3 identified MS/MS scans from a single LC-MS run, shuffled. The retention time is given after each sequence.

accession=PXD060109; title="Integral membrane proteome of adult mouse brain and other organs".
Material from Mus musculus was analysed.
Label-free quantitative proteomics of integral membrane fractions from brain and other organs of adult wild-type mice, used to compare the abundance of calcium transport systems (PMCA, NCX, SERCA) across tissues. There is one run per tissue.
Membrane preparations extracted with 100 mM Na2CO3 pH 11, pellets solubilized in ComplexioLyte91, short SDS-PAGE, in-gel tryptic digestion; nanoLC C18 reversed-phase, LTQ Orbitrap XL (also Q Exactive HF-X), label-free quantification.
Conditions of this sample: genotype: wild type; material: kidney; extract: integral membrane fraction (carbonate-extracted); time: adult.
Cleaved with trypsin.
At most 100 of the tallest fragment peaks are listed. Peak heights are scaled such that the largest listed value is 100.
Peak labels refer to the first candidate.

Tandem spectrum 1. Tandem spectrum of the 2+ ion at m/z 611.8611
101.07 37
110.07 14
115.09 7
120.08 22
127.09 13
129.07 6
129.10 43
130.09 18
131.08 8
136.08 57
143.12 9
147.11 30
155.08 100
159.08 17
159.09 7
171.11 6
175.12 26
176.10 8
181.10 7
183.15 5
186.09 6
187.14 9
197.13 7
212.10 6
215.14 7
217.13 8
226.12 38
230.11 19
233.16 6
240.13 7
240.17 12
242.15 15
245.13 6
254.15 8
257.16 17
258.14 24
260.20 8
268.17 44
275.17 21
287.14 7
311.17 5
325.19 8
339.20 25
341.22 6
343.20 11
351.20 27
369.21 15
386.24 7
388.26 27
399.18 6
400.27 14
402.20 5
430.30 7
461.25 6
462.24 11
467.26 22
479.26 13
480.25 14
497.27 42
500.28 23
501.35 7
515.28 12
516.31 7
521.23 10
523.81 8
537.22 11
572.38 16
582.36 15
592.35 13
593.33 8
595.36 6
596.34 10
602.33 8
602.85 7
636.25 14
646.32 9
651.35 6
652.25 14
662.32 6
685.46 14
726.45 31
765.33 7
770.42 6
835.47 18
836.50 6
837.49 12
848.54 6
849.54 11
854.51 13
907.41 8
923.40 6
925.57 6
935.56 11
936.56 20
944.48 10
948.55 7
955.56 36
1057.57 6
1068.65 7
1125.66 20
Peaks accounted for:
- y_1, 147.11
- y_2, 275.17
- y_3, 388.26
- y_4, 516.31
- y_6, 726.45
- y_7, 854.51
- y_8, 955.56
- y_9, 1068.65
- y_10, 1125.66
- b_2, 155.08
- b_3, 268.17
- b_4, 369.21
- b_5, 497.27
- b_8, 835.47
- b_9, 948.55
- y_1-H2O, 129.10
- y_1-NH3, 130.09
- y_2-H2O, 257.16
- y_2-NH3, 258.14
- y_5-NH3, 596.34
- y_7-NH3, 837.49
- b_4-H2O, 351.20
- b_5-H2O, 479.26
- b_5-NH3, 480.25
- b_6-H2O, 592.35
- b_6-NH3, 593.33
- a_2, 127.09
- a_3, 240.17
- a_4, 341.22
- internal GL-CO, 143.12
- internal GL, 171.11
- internal LT-CO, 187.14
- internal LT-H2O, 197.13
- internal TQ-H2O, 212.10
- internal LT, 215.14
- internal PQ, 226.12
- internal TQ, 230.11
- internal QI, 242.15
- internal LTQ-H2O, 325.19
- internal QIP, 339.20
- internal LTQ, 343.20
- internal QIPQ, 467.26
- immonium Q, 101.07
Match: PGLTQIPQIQK
P(correct): 99%
Other candidates: none
RT (min): 91.4

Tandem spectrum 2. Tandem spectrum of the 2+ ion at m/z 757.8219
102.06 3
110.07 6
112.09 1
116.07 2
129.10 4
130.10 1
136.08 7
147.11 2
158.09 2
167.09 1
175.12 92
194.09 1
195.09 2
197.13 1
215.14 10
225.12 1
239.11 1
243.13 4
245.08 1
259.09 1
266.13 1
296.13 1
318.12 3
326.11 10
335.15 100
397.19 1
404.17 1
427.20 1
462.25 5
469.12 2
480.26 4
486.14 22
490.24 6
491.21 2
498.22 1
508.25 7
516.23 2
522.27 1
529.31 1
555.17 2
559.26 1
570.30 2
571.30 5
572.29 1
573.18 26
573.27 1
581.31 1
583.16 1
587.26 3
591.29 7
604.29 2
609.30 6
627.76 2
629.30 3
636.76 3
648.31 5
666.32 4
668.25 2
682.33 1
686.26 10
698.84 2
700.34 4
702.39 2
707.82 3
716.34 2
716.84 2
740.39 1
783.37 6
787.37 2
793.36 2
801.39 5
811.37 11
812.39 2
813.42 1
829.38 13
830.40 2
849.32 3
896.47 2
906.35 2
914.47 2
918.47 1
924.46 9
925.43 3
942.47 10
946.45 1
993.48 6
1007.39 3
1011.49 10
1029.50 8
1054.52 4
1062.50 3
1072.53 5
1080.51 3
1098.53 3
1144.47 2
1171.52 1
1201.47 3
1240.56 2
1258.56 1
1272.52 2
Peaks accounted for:
- y_1, 175.12
- y_2, 335.15
- y_3, 486.14
- y_4, 573.18
- y_5, 686.26
- y_6, 849.32
- y_7, 906.35
- y_8, 1007.39
- y_10, 1201.47
- y_11, 1272.52
- y_11^2, 636.76
- b_2, 243.13
- b_5, 508.25
- b_6, 609.30
- b_7, 666.32
- b_8, 829.38
- b_9, 942.47
- b_10, 1029.50
- y_1-NH3, 158.09
- y_2-NH3, 318.12
- y_3-NH3, 469.12
- y_4-H2O, 555.17
- y_5-H2O, 668.25
- y_11-H2O^2, 627.76
- b_2-H2O, 225.12
- b_5-H2O, 490.24
- b_6-H2O, 591.29
- b_7-H2O, 648.31
- b_8-H2O, 811.37
- b_9-H2O, 924.46
- b_10-H2O, 1011.49
- a_1, 102.06
- a_2, 215.14
- a_5, 480.26
- a_6, 581.31
- a_8, 801.39
- a_9, 914.47
- internal GH-CO, 167.09
- internal GH, 195.09
- internal HT, 239.11
- internal AGH, 266.13
- immonium H, 110.07
- immonium R-NH3, 112.09
- immonium Y, 136.08
Match: ELAGHTGYLSC[Trioxidation]C[Carbamidomethyl]R
P(correct): 90%
Other candidates: none
RT (min): 58.1

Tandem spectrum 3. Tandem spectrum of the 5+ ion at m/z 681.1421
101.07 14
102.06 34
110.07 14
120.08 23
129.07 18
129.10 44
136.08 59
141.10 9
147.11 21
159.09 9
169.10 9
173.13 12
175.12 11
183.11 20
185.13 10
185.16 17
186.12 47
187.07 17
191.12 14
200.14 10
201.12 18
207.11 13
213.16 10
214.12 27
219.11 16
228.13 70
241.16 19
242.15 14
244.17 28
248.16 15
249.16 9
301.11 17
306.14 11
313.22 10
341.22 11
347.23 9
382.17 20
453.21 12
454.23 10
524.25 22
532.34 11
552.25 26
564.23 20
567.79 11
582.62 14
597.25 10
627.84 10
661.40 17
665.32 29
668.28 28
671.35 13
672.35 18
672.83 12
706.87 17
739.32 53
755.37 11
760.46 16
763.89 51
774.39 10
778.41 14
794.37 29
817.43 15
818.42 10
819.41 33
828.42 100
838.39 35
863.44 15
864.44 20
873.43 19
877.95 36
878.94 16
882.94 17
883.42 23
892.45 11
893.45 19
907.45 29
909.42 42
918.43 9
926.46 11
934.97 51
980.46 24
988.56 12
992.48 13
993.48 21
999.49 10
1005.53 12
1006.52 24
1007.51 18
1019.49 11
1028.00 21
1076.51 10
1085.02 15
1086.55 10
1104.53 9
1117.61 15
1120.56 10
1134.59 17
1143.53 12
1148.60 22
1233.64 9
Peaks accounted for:
- y_1, 147.11
- y_2, 248.16
- y_3, 347.23
- y_4, 532.34
- y_5, 661.40
- y_6, 760.46
- y_8, 988.56
- y_9, 1117.61
- y_10^2, 627.84
- y_11^2, 671.35
- y_12^2, 706.87
- y_13^2, 763.89
- y_14^2, 828.42
- y_15^2, 877.95
- y_16^2, 934.97
- y_17^2, 999.49
- y_18^2, 1028.00
- y_19^2, 1085.02
- b_2, 129.07
- b_3, 228.13
- b_4, 341.22
- b_9, 892.45
- b_10, 1005.53
- b_11, 1134.59
- b_11^2, 567.79
- b_12, 1233.64
- y_1-H2O, 129.10
- y_13-NH3^2, 755.37
- y_14-H2O^2, 819.41
- y_16-NH3^2, 926.46
- y_18-NH3^2, 1019.49
- y_19-NH3^2, 1076.51
- a_2, 101.07
- a_3, 200.14
- a_4, 313.22
- internal NGE, 301.11
- immonium E, 102.06
- immonium H, 110.07
Match: AGVLADDHLIEVNGENVENASHEEVVEK[Carbamidomethyl]VTK
P(correct): 90%
Other candidates: none
RT (min): 97.1